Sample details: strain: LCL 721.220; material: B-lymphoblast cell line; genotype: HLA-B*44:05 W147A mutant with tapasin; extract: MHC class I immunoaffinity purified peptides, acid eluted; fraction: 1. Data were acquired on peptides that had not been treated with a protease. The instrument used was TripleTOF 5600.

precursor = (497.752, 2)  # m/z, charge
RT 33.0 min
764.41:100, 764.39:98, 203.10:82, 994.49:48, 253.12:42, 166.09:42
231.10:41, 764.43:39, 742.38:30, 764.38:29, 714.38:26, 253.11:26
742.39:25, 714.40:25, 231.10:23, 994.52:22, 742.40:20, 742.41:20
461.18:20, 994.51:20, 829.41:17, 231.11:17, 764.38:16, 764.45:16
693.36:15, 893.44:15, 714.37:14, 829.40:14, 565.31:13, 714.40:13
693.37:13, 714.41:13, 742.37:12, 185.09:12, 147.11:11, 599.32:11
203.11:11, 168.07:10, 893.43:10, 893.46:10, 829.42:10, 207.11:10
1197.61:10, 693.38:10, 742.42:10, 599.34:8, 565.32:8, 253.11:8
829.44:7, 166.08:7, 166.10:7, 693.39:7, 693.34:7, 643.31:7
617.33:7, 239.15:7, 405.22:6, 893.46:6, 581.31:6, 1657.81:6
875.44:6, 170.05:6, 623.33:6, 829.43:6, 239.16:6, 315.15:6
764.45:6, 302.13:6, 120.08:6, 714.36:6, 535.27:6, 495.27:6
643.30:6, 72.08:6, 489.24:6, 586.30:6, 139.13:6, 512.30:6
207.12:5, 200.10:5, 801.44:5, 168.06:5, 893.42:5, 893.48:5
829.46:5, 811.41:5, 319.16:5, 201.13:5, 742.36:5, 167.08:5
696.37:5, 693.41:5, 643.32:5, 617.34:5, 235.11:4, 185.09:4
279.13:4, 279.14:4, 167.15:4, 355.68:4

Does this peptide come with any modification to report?
Nope.

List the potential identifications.
TEAQRGVSF [99%]

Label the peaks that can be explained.
72.08 immonium V, 166.09 y1, 203.10 a2, 231.10 b2, 235.11 y2-H2O, 253.12 y2, 302.13 b3, 489.24 precursor-NH3²⁺, 565.31 y5, 586.30 b5, 643.31 b6, 693.36 y6, 742.39 b7, 764.41 y7, 811.41 b8-H2O, 829.41 b8, 875.44 y8-H2O, 893.44 y8, 994.49 precursor

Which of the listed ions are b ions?
b2, b3, b5, b6, b7 and b8.

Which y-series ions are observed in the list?
y1, y2, y5, y6, y7 and y8.